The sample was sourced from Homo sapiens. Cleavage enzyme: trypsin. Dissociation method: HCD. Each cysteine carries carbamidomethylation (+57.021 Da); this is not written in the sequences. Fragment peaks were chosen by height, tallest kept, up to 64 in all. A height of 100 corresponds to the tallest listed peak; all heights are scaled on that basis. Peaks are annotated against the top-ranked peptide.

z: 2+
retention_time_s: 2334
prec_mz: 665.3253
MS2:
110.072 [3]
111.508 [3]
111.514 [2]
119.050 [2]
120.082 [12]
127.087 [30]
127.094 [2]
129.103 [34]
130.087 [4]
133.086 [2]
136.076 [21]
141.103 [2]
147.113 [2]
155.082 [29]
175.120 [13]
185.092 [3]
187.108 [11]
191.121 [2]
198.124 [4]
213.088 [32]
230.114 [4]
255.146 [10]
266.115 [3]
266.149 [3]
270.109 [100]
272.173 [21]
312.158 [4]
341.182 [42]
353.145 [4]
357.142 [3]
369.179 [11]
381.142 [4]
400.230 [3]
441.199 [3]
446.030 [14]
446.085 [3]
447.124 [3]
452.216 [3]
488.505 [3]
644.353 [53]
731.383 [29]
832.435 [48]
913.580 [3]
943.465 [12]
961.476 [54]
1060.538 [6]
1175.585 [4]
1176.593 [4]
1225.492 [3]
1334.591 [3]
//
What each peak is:
175.120 → y1
272.173 → y2
400.230 → y4
644.353 → y6
731.383 → y7
832.435 → y8
961.476 → y9
1060.538 → y10
1175.585 → y11
155.082 → b2
270.109 → b3
369.179 → b4
255.146 → y2-NH3
943.465 → y9-H2O
127.087 → a2
341.182 → a4
185.092 → internal-SP
213.088 → internal-PD
312.158 → internal-PDV
441.199 → internal-PDVE
120.082 → immonium F
1176.593 → y11 isotope
Likeliest peptide: GPDVETSPFGAPR [99%]
Formula: C58H88N16O20 | Theoretical neutral mass: 1328.6361 Da | Bond coverage: 9 of 12 | Organism: Homo sapiens | Precursor neutral mass: 1328.636 Da | Residues whose order the peaks leave open: G1-P2, P8-F9, G10-A11